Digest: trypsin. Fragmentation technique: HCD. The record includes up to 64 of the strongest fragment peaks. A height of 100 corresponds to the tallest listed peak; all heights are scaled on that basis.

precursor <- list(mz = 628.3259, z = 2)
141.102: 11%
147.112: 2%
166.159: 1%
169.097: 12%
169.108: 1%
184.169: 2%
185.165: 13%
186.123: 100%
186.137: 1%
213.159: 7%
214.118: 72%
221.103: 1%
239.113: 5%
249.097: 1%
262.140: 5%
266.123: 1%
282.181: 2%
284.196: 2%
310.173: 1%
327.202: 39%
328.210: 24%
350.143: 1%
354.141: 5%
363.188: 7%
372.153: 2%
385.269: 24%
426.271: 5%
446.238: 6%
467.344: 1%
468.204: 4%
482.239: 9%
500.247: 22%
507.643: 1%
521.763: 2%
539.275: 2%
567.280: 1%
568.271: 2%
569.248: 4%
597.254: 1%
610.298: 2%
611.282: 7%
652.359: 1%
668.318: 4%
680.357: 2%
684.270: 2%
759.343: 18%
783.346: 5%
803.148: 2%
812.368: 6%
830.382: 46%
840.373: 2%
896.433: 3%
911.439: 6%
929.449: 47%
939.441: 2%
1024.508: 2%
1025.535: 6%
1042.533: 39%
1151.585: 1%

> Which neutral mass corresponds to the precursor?
By the relation M = (m/z − 1.00728) × 2, M is 1254.637 Da.

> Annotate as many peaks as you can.
| m/z | ion |
|---|---|
| 147.112 | y1+ +K |
| 262.140 | y2+ +D |
| 363.188 | y3+ +T |
| 500.247 | y4+ +H |
| 759.343 | y6+ +MQ |
| 830.382 | y7+ +A |
| 929.449 | y8+ +V |
| 1042.533 | y9+ +I |
| 214.118 | b2+ +NV |
| 327.202 | b3+ +I |
| 426.271 | b4+ +V |
| 482.239 | y4-H2O+ |
| 610.298 | y5-H2O+ |
| 611.282 | y5-NH3+ |
| 812.368 | y7-H2O+ |
| 911.439 | y8-H2O+ |
| 310.173 | b3-NH3+ |
| 186.123 | a2+ |
| 185.165 | int. VI-CO |
| 213.159 | int. VI |
| 221.103 | int. HT-H2O |
| 239.113 | int. HT |
| 266.123 | int. QH |
| 284.196 | int. IVA |
| 354.141 | int. HTD |
| 468.204 | int. AMQH |

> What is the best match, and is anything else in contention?
NVIVAMQHTDK
Assignment confidence: 99%

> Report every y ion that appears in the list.
y1, y2, y3, y4, y6, y7, y8 and y9.

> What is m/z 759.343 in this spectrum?
m/z 759.343, ion y6+, the last 6 residues (MQHTDK), charge 1+.

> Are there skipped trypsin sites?
No missed sites.